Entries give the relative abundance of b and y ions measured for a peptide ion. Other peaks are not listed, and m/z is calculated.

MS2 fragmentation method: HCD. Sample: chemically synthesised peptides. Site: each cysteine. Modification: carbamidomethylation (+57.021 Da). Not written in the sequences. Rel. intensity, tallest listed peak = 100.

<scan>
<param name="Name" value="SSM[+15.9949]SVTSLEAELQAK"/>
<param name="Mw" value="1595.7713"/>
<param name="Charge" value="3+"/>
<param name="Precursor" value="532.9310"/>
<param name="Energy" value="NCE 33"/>
<mz_array>147.113 175.071 218.150 322.107 330.190 346.208 409.139 459.293 508.207 588.335 609.255 659.372 696.287 788.415 809.371 901.499 988.531 1089.579</mz_array>
<intensity_array>18 5 33 5 5 24 8 55 9 46 4 100 7 87 3 8 6 5</intensity_array>
<assignment>"y1" "b2" "y2" "b3" "y6^2" "y3" "b4" "y4" "b5" "y5" "b6" "y6" "b7" "y7" "b8" "y8" "y9" "y10"</assignment>
</scan>

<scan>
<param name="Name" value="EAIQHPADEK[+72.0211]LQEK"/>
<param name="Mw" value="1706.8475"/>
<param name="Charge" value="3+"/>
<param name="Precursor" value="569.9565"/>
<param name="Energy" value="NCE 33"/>
<mz_array>147.113 201.087 259.153 276.155 359.211 404.214 481.245 517.298 565.290 633.820 697.849 717.414 754.391 789.910 846.457 961.484 991.448 1032.521 1129.573 1266.632</mz_array>
<intensity_array>25 13 4 23 6 24 2 64 25 29 5 30 13 5 15 19 19 16 100 6</intensity_array>
<assignment>"y1" "b2" "y4^2" "y2" "y5^2" "y3" "y7^2" "y4" "y9^2" "y10^2" "y11^2" "y5" "y12^2" "y13^2" "y6" "y7" "b9" "y8" "y9" "y10"</assignment>
</scan>

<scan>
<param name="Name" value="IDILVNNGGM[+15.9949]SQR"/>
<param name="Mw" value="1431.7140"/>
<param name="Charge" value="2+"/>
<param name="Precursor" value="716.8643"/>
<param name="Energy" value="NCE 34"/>
<mz_array>175.119 229.118 303.178 342.202 390.210 455.286 537.245 554.355 594.266 651.288 668.398 765.331 879.374 978.442 1091.526 1204.610 1319.637</mz_array>
<intensity_array>14 53 4 100 9 13 1 2 6 20 1 23 76 55 21 4 3</intensity_array>
<assignment>"y1" "b2" "y2" "b3" "y3" "b4" "y4" "b5" "y5" "y6" "b6" "y7" "y8" "y9" "y10" "y11" "y12"</assignment>
</scan>

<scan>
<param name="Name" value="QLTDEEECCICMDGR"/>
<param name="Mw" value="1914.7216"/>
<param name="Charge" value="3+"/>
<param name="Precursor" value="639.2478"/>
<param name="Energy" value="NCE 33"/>
<mz_array>175.119 232.140 242.150 347.167 536.196 1071.384</mz_array>
<intensity_array>62 100 11 39 12 9</intensity_array>
<assignment>"y1" "y2" "b2" "y3" "y8^2" "y8"</assignment>
</scan>

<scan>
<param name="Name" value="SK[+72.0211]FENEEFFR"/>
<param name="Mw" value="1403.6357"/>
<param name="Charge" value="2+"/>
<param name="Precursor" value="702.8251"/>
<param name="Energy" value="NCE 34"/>
<mz_array>175.119 288.155 322.187 435.224 469.256 598.298 727.341 841.384 970.427 1117.495</mz_array>
<intensity_array>27 32 7 7 10 11 7 21 34 100</intensity_array>
<assignment>"y1" "b2" "y2" "b3" "y3" "y4" "y5" "y6" "y7" "y8"</assignment>
</scan>

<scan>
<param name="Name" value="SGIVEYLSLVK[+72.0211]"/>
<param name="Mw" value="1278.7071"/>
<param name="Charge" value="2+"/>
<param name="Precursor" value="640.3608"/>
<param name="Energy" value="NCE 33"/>
<mz_array>145.061 258.145 357.213 486.256 511.792 794.466 923.508 1022.577 1135.661</mz_array>
<intensity_array>26 71 43 30 18 59 100 58 9</intensity_array>
<assignment>"b2" "b3" "b4" "b5" "y8^2" "y6" "y7" "y8" "y9"</assignment>
</scan>

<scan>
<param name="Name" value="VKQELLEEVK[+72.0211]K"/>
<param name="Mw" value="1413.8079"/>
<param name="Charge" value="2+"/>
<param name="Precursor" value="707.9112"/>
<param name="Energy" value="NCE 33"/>
<mz_array>147.113 228.171 347.229 356.224 356.229 446.297 485.266 485.272 575.340 598.356 658.377 704.383 711.440 817.467 840.483 930.551 969.525 1059.593 1068.594 1187.652 1268.710</mz_array>
<intensity_array>45 45 90 33 33 26 12 12 30 10 54 44 8 51 3 46 14 64 10 100 7</intensity_array>
<assignment>"y1" "b2" "y2" "b6^2" "b3" "y3" "b8^2" "b4" "y4" "b5" "y10^2" "y5" "b6" "y6" "b7" "y7" "b8" "y8" "b9" "y9" "b10"</assignment>
</scan>

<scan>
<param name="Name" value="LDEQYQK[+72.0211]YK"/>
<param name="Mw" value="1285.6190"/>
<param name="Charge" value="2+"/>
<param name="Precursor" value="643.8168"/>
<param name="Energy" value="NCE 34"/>
<mz_array>147.113 229.118 310.176 358.161 465.240 486.219 489.232 510.292 638.351 649.283 801.414 929.473 1058.515 1173.542</mz_array>
<intensity_array>27 66 37 19 2 8 2 73 44 2 100 27 52 62</intensity_array>
<assignment>"y1" "b2" "y2" "b3" "y6^2" "b4" "b7^2" "y3" "y4" "b5" "y5" "y6" "y7" "y8"</assignment>
</scan>

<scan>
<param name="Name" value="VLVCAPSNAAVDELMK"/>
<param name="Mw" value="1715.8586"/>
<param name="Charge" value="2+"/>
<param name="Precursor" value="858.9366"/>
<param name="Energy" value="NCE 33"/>
<mz_array>147.113 213.160 278.153 312.228 391.237 520.280 587.792 635.307 734.375 805.412 809.402 876.450 1077.525 1174.577 1245.614 1405.645 1504.713</mz_array>
<intensity_array>58 76 12 15 5 11 6 17 14 12 9 7 11 100 24 19 6</intensity_array>
<assignment>"y1" "b2" "y2" "b3" "y3" "y4" "y11^2" "y5" "y6" "y7" "y15^2" "y8" "y10" "y11" "y12" "y13" "y14"</assignment>
</scan>

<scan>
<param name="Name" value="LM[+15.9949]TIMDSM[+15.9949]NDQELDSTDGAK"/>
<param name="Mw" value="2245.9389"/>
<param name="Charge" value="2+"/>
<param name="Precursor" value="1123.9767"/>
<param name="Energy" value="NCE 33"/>
<mz_array>147.113 261.127 275.171 362.174 475.258 491.246 578.278 693.305 806.389 935.432 1063.490 1178.517 1292.560 1641.654 1772.695</mz_array>
<intensity_array>31 100 48 97 20 25 69 53 40 24 32 24 30 21 26</intensity_array>
<assignment>"y1" "b2" "y3" "b3" "b4" "y5" "y6" "y7" "y8" "y9" "y10" "y11" "y12" "y15" "y16"</assignment>
</scan>

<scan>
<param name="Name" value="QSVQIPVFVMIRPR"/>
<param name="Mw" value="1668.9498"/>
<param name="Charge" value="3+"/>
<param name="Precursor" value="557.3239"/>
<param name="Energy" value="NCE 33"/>
<mz_array>175.119 216.098 272.172 315.166 459.771 509.305 557.831 614.373 672.397 678.403 727.937 771.453 771.466 918.534 1017.603 1114.655</mz_array>
<intensity_array>5 4 4 9 8 6 100 18 6 17 21 10 10 7 7 13</intensity_array>
<assignment>"y1" "b2" "y2" "b3" "y7^2" "y8^2" "y9^2" "y10^2" "y5" "y11^2" "y12^2" "y13^2" "y6" "y7" "y8" "y9"</assignment>
</scan>

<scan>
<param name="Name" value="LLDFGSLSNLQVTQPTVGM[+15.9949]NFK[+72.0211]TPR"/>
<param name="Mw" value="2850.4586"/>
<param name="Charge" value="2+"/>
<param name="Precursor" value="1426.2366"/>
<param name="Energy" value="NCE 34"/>
<mz_array>175.119 227.175 272.172 342.202 373.219 633.324 1038.504 1060.567 1335.673 1564.779</mz_array>
<intensity_array>24 14 57 22 23 14 20 16 100 18</intensity_array>
<assignment>"y1" "b2" "y2" "b3" "y3" "b6" "y8" "b10" "y11" "y13"</assignment>
</scan>